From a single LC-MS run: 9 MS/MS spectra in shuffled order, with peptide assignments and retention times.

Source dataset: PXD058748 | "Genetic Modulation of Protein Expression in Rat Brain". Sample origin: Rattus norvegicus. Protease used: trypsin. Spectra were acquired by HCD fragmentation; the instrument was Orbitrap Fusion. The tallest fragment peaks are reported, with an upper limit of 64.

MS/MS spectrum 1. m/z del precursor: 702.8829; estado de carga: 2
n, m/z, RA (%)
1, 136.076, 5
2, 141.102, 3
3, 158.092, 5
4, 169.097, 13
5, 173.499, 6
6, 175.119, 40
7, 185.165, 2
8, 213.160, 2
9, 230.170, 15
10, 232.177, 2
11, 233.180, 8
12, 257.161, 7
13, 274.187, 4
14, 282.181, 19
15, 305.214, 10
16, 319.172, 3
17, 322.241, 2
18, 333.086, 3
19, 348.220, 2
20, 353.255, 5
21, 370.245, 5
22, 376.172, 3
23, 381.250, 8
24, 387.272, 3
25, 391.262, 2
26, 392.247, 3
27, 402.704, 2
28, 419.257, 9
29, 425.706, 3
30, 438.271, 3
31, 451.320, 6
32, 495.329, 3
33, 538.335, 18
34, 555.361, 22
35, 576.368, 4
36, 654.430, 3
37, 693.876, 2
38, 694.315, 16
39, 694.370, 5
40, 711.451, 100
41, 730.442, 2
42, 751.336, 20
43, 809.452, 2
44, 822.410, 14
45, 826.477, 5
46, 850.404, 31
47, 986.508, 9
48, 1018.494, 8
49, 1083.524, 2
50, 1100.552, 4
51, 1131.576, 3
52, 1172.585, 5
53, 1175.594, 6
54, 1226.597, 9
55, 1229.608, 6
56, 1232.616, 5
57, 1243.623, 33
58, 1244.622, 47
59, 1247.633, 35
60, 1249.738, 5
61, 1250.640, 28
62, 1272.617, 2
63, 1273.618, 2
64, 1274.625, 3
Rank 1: [TMTpro]-NC[Carbamidomethyl]DGVPALVR (confidence 99%)
Interpreted peaks:
175.119 y1
274.187 y2
387.272 y3
555.361 y5
654.430 y6
711.451 y7
826.477 y8
986.508 y9
419.257 b1
694.315 b3
751.336 b4
850.404 b5
1018.494 b7
1131.576 b8
158.092 y1-NH3
257.161 y2-NH3
370.245 y3-NH3
538.335 y5-NH3
809.452 y8-NH3
391.262 a1
822.410 a5
693.876 parent-H2O^2
694.370 parent-NH3^2
141.102 PA-CO internal
169.097 PA internal
185.165 LV-CO internal
213.160 LV internal
282.181 PAL internal
333.086 C[Carbamidomethyl]DG internal
381.250 VPAL internal
305.214 intact tag
Retention time: 36.9 min

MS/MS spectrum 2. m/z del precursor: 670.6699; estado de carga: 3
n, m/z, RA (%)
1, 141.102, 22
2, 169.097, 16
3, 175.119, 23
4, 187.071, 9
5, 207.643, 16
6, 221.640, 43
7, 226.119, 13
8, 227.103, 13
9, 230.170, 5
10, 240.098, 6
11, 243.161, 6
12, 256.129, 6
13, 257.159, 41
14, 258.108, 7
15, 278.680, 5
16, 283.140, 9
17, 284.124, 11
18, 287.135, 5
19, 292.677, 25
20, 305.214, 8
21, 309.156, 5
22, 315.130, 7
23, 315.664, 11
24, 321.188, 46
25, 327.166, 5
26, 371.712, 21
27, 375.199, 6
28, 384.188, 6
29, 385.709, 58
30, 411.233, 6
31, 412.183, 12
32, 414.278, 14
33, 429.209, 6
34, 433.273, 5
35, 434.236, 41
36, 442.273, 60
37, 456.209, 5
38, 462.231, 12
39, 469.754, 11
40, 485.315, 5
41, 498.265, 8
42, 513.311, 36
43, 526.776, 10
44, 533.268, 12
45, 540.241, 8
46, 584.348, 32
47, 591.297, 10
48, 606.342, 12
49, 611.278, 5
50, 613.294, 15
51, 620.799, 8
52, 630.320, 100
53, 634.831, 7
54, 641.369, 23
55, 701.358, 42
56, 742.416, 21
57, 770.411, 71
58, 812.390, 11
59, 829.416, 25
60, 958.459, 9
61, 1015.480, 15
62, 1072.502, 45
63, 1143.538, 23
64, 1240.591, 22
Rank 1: [TMTpro]-HAAGEPAGGEQAPASAER (confidence 99%)
Interpreted peaks:
175.119 y1
375.199 y3
462.231 y4
533.268 y5
630.320 y6
315.664 y6^2
701.358 y7
829.416 y8
958.459 y9
1015.480 y10
1072.502 y11
1143.538 y12
1240.591 y13
620.799 y13^2
442.273 b1
221.640 b1^2
513.311 b2
257.159 b2^2
584.348 b3
292.677 b3^2
641.369 b4
321.188 b4^2
770.411 b5
385.709 b5^2
434.236 b6^2
469.754 b7^2
498.265 b8^2
526.776 b9^2
591.297 b10^2
287.135 y2-NH3
613.294 y6-NH3
812.390 y8-NH3
414.278 a1
485.315 a2
742.416 a5
141.102 PA-CO internal
169.097 PA internal
187.071 GE internal
226.119 PAG internal
227.103 EP internal
240.098 EQ-H2O internal
256.129 PAS internal
258.108 EQ internal
283.140 PAGG internal
284.124 GEP internal
315.130 GEQ internal
327.166 APAS internal
412.183 PAGGE internal
456.209 PASAE internal
540.241 PAGGEQ internal
305.214 intact tag
Retention time: 12.7 min

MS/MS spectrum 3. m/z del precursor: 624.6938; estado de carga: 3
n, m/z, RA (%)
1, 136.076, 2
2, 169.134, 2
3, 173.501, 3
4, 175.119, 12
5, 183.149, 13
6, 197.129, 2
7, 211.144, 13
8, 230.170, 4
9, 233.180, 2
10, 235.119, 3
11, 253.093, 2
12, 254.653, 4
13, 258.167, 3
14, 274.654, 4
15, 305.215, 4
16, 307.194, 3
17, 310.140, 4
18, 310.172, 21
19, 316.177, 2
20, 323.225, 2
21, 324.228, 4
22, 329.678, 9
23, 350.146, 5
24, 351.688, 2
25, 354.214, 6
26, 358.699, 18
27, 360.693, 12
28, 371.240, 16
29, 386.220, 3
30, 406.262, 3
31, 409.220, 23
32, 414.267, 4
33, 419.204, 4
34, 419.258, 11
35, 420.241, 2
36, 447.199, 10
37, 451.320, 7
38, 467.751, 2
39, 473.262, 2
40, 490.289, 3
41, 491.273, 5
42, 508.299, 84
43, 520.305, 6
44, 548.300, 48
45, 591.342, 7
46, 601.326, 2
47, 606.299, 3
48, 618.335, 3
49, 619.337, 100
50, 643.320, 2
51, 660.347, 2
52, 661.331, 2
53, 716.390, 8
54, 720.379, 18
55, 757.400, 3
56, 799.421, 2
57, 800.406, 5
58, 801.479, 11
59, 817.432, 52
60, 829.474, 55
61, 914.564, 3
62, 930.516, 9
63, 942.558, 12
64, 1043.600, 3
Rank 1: [TMTpro]-NEAPLILPPDHPVR (confidence 99%)
Interpreted peaks:
175.119 y1
371.240 y3
508.299 y4
254.653 y4^2
720.379 y6
360.693 y6^2
817.432 y7
409.220 y7^2
930.516 y8
1043.600 y9
419.258 b1
548.300 b2
619.337 b3
716.390 b4
829.474 b5
942.558 b6
354.214 y3-NH3
490.289 y4-H2O
491.273 y4-NH3
606.299 y5-NH3
351.688 y6-H2O^2
799.421 y7-H2O
800.406 y7-NH3
601.326 b3-H2O
520.305 a2
591.342 a3
801.479 a5
914.564 a6
169.134 PV-CO internal
183.149 PL-CO internal
197.129 PV internal
211.144 PL internal
235.119 HP internal
253.093 DH internal
310.140 PPD internal
324.228 PLI internal
350.146 PDH internal
447.199 PPDH internal
643.320 PPDHPV internal
305.215 intact tag
Retention time: 48.1 min

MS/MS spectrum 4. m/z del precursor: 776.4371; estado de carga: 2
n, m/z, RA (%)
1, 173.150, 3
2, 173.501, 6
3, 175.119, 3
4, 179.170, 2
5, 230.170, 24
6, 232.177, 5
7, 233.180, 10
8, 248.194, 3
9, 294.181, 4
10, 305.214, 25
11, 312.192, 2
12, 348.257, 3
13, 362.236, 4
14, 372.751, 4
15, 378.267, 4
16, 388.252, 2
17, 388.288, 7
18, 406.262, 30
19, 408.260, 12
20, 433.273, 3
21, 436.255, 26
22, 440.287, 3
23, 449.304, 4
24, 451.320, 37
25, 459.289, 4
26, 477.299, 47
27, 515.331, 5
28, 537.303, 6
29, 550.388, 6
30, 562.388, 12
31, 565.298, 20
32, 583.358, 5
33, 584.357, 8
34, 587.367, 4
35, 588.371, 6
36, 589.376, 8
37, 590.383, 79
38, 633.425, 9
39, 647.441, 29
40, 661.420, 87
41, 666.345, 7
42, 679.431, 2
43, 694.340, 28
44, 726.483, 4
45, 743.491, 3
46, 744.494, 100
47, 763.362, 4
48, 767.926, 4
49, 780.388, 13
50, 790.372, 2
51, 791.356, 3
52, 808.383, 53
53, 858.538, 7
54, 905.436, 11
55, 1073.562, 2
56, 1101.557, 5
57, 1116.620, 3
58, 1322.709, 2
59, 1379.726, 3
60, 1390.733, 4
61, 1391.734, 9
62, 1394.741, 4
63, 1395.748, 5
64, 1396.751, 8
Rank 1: [TMTpro]-MEENPPVK[TMTpro] (confidence 99%)
Interpreted peaks:
451.320 y1
550.388 y2
647.441 y3
744.494 y4
372.751 y4^2
858.538 y5
1116.620 y7
436.255 b1
565.298 b2
694.340 b3
808.383 b4
905.436 b5
1101.557 b7
726.483 y4-H2O
790.372 b4-H2O
791.356 b4-NH3
408.260 a1
537.303 a2
666.345 a3
780.388 a4
1073.562 a7
767.926 parent-NH3^2
294.181 PPV internal
305.214 intact tag
Retention time: 30.4 min

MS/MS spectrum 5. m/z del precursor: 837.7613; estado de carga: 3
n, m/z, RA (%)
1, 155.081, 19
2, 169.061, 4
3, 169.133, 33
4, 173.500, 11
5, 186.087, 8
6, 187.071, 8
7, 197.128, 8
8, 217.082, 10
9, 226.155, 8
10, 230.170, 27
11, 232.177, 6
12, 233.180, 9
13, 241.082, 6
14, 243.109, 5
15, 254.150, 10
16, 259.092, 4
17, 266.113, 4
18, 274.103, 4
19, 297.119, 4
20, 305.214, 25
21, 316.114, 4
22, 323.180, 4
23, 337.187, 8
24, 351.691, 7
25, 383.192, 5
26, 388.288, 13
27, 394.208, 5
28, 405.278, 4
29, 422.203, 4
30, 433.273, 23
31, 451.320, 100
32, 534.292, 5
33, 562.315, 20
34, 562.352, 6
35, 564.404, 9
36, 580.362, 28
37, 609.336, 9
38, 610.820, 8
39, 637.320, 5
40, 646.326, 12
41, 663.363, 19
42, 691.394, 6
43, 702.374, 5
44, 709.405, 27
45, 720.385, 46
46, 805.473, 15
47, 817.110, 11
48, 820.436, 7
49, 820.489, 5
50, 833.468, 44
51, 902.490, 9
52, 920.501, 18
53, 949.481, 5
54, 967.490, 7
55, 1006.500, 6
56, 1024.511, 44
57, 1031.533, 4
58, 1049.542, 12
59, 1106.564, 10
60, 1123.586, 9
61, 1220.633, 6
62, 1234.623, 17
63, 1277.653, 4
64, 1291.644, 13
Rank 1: [TMTpro]-QETGISEGQGPVGEEEEK[TMTpro] (confidence 99%)
Interpreted peaks:
451.320 y1
580.362 y2
709.405 y3
967.490 y5
1024.511 y6
1123.586 y7
1220.633 y8
610.820 y8^2
1277.653 y9
433.273 b1
562.315 b2
663.363 b3
720.385 b4
833.468 b5
920.501 b6
1049.542 b7
1106.564 b8
1234.623 b9
1291.644 b10
562.352 y2-H2O
691.394 y3-H2O
820.436 y4-H2O
949.481 y5-H2O
1006.500 y6-H2O
702.374 b4-H2O
902.490 b6-H2O
1031.533 b7-H2O
405.278 a1
805.473 a5
155.081 GP internal
169.061 EG-H2O internal
169.133 PV-CO internal
186.087 GQ internal
187.071 EG internal
197.128 PV internal
217.082 SE internal
241.082 EE-H2O internal
243.109 GQG internal
254.150 GPV internal
259.092 EE internal
274.103 SEG internal
316.114 GEE internal
383.192 PVGE internal
305.214 intact tag
Retention time: 30.7 min

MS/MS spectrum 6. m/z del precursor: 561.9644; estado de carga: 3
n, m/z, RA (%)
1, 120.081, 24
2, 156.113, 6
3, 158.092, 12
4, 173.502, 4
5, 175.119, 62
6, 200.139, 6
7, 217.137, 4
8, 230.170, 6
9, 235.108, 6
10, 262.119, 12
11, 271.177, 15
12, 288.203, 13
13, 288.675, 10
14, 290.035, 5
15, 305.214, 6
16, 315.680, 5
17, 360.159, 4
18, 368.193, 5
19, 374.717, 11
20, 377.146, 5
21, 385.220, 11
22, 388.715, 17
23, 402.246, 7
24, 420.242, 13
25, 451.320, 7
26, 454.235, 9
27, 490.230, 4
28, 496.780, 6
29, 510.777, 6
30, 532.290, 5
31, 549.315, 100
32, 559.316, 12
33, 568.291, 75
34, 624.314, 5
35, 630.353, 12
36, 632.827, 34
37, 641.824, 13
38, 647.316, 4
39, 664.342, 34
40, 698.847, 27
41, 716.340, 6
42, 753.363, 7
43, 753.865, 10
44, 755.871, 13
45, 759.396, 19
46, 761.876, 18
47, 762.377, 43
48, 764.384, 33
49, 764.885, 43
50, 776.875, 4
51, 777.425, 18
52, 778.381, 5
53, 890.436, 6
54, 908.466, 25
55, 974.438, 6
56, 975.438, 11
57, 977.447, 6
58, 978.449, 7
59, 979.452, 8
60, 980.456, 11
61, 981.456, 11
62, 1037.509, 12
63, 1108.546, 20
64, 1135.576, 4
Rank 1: [TMTpro]-DRAEMIDFNIR (confidence 99%)
Interpreted peaks:
175.119 y1
288.203 y2
402.246 y3
549.315 y4
664.342 y5
777.425 y6
908.466 y7
1037.509 y8
1108.546 y9
632.827 y10^2
420.242 b1
288.675 b2^2
388.715 b4^2
454.235 b5^2
510.777 b6^2
1135.576 b7
568.291 b7^2
641.824 b8^2
698.847 b9^2
158.092 y1-NH3
271.177 y2-NH3
385.220 y3-NH3
532.290 y4-NH3
647.316 y5-NH3
624.314 y10-NH3^2
559.316 b2-NH3
630.353 b3-NH3
315.680 b3-NH3^2
759.396 b4-NH3
890.436 b5-NH3
262.119 FN internal
360.159 MID internal
377.146 DFN internal
490.230 IDFN internal
120.081 F immonium
305.214 intact tag
Retention time: 49.4 min

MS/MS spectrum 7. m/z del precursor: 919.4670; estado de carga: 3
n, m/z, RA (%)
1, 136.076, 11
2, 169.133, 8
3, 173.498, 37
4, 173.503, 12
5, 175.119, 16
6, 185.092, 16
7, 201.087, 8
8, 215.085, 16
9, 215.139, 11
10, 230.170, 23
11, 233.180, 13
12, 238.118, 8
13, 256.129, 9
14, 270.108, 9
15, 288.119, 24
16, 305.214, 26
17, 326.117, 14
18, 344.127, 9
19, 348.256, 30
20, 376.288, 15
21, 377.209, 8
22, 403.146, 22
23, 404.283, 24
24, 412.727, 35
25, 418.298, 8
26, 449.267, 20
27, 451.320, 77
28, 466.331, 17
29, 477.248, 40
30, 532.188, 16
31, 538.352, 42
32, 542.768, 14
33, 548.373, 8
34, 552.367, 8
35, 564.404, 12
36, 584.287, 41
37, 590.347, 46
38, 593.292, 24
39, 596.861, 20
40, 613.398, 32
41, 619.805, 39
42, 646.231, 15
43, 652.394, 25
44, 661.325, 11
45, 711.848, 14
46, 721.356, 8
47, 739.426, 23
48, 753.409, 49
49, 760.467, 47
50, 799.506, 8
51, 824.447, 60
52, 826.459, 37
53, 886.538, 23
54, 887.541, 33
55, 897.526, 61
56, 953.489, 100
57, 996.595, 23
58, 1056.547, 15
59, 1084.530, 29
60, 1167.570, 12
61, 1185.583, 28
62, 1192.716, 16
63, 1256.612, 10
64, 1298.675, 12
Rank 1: [TMTpro]-GLDYAEMTATTLETESSNSK[TMTpro] (confidence 98%)
Interpreted peaks:
451.320 y1
538.352 y2
652.394 y3
739.426 y4
826.459 y5
1056.547 y7
1298.675 y9
590.347 b3
753.409 b4
824.447 b5
953.489 b6
1084.530 b7
1185.583 b8
1256.612 b9
1167.570 b8-H2O
201.087 AE internal
215.139 TL internal
136.076 Y immonium
305.214 intact tag
Retention time: 79.5 min

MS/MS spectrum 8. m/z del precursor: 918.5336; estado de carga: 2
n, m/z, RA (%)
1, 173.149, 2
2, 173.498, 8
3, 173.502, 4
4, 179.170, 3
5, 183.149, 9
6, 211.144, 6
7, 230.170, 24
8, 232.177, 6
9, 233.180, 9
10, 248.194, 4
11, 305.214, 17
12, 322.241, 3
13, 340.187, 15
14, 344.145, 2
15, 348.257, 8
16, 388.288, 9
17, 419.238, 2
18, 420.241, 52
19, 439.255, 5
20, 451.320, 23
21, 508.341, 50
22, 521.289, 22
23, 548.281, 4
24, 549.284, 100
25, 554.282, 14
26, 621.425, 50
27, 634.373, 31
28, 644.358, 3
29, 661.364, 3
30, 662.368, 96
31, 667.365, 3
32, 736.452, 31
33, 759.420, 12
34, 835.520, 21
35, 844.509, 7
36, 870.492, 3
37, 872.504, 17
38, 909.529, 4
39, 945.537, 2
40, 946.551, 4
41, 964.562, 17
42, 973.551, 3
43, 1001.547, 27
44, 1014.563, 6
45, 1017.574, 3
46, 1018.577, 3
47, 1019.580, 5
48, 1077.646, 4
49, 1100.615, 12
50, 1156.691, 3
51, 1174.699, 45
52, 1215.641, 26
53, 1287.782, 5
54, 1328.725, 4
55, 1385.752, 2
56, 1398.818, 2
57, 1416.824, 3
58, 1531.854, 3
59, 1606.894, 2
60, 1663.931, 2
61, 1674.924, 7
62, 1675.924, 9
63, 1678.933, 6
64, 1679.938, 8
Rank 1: [TMTpro]-DELPIEVDLGK[TMTpro] (confidence 99%)
Interpreted peaks:
451.320 y1
508.341 y2
621.425 y3
736.452 y4
835.520 y5
964.562 y6
1077.646 y7
1174.699 y8
1287.782 y9
1416.824 y10
420.241 b1
549.284 b2
662.368 b3
759.420 b4
872.504 b5
1001.547 b6
1100.615 b7
1215.641 b8
1328.725 b9
1385.752 b10
946.551 y6-H2O
1156.691 y8-H2O
1398.818 y10-H2O
644.358 b3-H2O
521.289 a2
634.373 a3
844.509 a5
973.551 a6
909.529 parent-H2O^2
183.149 LP-CO internal
211.144 LP internal
340.187 ELP internal
344.145 EVD internal
439.255 PIEV internal
554.282 PIEVD internal
667.365 PIEVDL internal
305.214 intact tag
Retention time: 81.7 min

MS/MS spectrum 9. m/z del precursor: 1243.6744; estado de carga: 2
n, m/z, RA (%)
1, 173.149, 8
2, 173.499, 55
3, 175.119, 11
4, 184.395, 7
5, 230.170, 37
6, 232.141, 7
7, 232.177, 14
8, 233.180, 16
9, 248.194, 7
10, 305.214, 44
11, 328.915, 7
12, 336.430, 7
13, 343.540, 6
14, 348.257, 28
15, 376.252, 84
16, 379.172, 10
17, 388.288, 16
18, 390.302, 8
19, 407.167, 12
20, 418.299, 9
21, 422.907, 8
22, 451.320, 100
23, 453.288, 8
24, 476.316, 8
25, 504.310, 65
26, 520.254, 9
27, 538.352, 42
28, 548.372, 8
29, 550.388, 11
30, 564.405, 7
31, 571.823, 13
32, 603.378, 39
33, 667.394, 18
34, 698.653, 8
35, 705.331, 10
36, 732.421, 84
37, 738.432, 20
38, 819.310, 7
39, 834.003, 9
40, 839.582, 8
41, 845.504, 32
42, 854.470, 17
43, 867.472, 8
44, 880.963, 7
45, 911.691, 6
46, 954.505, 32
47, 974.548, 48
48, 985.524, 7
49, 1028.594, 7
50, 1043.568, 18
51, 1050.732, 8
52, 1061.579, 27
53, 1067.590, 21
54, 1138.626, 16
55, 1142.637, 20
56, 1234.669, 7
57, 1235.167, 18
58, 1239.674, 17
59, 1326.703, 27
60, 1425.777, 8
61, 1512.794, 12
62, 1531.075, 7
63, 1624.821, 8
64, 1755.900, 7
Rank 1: [TMTpro]-AQVELESVSTALSEAESK[TMTpro] (confidence 99%)
Interpreted peaks:
451.320 y1
538.352 y2
667.394 y3
738.432 y4
867.472 y5
954.505 y6
1067.590 y7
1138.626 y8
1239.674 y9
1326.703 y10
1425.777 y11
1512.794 y12
376.252 b1
504.310 b2
603.378 b3
732.421 b4
845.504 b5
974.548 b6
1061.579 b7
1624.821 y13-NH3
1043.568 b7-H2O
1142.637 b8-H2O
348.257 a1
476.316 a2
1234.669 parent-H2O^2
1235.167 parent-NH3^2
305.214 intact tag
Retention time: 89.9 min